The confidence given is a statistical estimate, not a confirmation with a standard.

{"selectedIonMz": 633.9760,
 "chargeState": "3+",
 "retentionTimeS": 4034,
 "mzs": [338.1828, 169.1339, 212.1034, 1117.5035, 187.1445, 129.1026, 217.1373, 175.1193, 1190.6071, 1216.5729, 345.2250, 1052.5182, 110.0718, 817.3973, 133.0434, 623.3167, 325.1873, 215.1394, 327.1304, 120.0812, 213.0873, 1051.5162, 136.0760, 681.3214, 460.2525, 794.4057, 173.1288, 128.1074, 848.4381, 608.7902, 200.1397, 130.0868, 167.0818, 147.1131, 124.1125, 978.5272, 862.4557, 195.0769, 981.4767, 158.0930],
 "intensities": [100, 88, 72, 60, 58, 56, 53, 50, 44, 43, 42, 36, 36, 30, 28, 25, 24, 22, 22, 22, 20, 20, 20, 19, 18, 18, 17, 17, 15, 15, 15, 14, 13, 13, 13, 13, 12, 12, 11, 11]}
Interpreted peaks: 175.1193 -> y1 +R; 345.2250 -> y3 +VA; 460.2525 -> y4 +D; 623.3167 -> y5 +Y; 817.3973 -> y6 +H(+57.02); 1117.5035 -> y9 +GNE; 1216.5729 -> y10 +V; 608.7902 -> y10^2; 158.0930 -> y1-17; 217.1373 -> a2; 325.1873 -> internal PNI; 327.1304 -> internal DPN; 110.0718 -> imm(H); 136.0760 -> imm(Y)
Potential peptides:
1) IMDPNIVGNEH(+57.02)YDVAR (low)
Precursor neutral mass: 1898.906 Da

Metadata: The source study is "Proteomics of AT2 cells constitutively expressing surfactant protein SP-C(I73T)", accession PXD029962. Sampled organism(s): Mus musculus. Recorded for this sample: strain: C57BL/6J; material: isolated lung alveolar type 2 cells; genotype: wild type (WT/CreERT). Protein digestion was performed with trypsin. Run on Q Exactive HF, fragmented with HCD.